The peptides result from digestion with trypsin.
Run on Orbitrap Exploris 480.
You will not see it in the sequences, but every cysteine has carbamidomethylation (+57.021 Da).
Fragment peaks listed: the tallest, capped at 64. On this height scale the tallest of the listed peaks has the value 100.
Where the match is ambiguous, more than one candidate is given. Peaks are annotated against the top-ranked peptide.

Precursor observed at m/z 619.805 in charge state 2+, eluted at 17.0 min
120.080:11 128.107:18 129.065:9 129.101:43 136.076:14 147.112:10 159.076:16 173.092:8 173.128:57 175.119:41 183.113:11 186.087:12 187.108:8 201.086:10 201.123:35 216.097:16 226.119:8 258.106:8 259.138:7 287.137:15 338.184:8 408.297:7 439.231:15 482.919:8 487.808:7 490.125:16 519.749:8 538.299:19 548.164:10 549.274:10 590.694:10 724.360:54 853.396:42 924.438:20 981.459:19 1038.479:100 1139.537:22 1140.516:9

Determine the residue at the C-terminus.
The residue is arginine (R).

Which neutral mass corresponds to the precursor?
1237.595 Da, i.e. (m/z − 1.00728) × 2.

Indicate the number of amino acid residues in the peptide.
A total of 12 residues.

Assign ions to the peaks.
175.119: y1 +R
338.184: y2 +Y
439.231: y3 +T
538.299: y4 +V
724.360: y6 +GE
853.396: y7 +E
924.438: y8 +A
981.459: y9 +G
1038.479: y10 +G
519.749: y10++
1139.537: y11 +T
201.123: b2 +VT
183.113: b2-H2O
173.128: a2
129.065: internal GA
159.076: internal TG
173.092: internal AE-CO
186.087: internal GGA
201.086: internal AE
216.097: internal TGG
258.106: internal GAE
287.137: internal TGGA
136.076: Y immonium

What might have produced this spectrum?
VTGGAEGEVTYR
Match probability: 0.99

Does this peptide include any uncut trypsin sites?
Count: 0.

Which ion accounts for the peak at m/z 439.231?
The ion y3 gives the peak at m/z 439.231; it corresponds to the last 3 residues (TYR), charge 1+.

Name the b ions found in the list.
b2.